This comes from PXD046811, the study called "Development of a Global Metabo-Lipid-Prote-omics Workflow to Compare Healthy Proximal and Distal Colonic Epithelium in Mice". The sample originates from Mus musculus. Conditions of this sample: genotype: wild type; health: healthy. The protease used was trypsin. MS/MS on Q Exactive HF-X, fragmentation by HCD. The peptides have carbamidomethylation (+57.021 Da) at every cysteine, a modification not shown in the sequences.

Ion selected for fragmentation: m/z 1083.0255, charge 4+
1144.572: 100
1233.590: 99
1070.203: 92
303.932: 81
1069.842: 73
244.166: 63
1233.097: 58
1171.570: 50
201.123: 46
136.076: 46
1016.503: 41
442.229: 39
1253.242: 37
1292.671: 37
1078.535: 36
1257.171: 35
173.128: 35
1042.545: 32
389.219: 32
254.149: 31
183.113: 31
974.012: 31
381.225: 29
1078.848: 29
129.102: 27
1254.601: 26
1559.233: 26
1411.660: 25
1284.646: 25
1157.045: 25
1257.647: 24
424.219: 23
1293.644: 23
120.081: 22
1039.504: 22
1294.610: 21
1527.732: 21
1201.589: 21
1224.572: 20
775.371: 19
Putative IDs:
1. ISATSIFFESMPYKVYPETGYINYDQLEENASLFHPK (60%)
Neutral mass: 4328.073 Da
Assigned peaks: 244.166 -> y2 | 381.225 -> y3 | 1042.545 -> y9 | 1171.570 -> y10 | 1284.646 -> y11 | 1527.732 -> y13 | 1233.097 -> y21++ | 201.123 -> b2 | 129.102 -> y1-H2O | 1224.572 -> y21-NH3++ | 183.113 -> b2-H2O | 254.149 -> b3-H2O | 442.229 -> b5-H2O | 1254.601 -> b22-NH3++ | 173.128 -> a2 | 1078.535 -> parent-H2O++++ | 389.219 -> int. PYK | 120.081 -> imm. F | 136.076 -> imm. Y | 1233.590 -> y21++ iso1